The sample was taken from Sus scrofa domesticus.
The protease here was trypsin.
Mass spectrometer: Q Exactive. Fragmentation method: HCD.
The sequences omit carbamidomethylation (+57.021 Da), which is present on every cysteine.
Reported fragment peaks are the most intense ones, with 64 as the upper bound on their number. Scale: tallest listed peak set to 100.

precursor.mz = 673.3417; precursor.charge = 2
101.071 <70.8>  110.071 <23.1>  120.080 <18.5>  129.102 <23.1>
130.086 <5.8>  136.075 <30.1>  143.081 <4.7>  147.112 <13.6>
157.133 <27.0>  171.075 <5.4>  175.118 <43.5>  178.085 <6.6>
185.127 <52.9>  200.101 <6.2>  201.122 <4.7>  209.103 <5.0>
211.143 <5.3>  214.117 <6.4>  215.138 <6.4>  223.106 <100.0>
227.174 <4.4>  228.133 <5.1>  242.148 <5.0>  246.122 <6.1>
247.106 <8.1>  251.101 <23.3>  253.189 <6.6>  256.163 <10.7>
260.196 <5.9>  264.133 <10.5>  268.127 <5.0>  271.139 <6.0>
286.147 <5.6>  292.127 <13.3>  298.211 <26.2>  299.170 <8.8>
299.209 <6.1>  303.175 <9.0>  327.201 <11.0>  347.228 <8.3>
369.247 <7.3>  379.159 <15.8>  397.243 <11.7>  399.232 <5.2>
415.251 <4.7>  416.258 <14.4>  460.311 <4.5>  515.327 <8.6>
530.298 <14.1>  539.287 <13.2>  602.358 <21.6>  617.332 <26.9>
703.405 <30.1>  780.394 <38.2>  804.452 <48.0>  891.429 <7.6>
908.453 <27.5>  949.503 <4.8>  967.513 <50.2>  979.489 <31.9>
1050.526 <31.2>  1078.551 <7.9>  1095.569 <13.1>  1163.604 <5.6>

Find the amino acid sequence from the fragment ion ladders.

Precursor m/z = 673.3417, charge = 2+, neutral mass = 1344.669 Da.

Start at 19.018 (water plus a proton) and follow the y series from the C-terminus:
y1 175.118: +156.100 = R
y2 303.175: +128.057 = Q
y3 416.258: +113.083 = L/I
y4 515.327: +99.069 = V
y5 602.358: +87.031 = S
y6 703.405: +101.047 = T
y7 804.452: +101.047 = T
y8 967.513: +163.061 = Y
y9 1095.569: +128.056 = Q
Mass difference, last y ion to MH+: 250.11 = a gap that could be S + Y

b series, read from the N-terminus, starting from a proton (1.007):
b2 251.101: +250.094 = a gap that could be S + Y
b3 379.159: +128.058 = Q

That gives <250.094>QYTTSVLQR; these steps do not settle the rest. L = Leu or Ile.

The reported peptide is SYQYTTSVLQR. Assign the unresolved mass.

- SY: calculated 250.095, observed 250.094
Whole peptide: calculated 1344.667 Da, measured 1344.669.

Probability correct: 99%
Identified fragments: 175.118 = y1, 303.175 = y2, 416.258 = y3, 515.327 = y4, 602.358 = y5, 703.405 = y6, 804.452 = y7, 967.513 = y8, 1095.569 = y9, 251.101 = b2, 379.159 = b3, 286.147 = y2-NH3, 399.232 = y3-NH3, 949.503 = y8-H2O, 1078.551 = y9-NH3, 539.287 = y9-H2O^2+, 223.106 = a2, 242.148 = int LQ, 264.133 = int YQ-CO, 292.127 = int YQ, 101.071 = Q immonium, 136.075 = Y immonium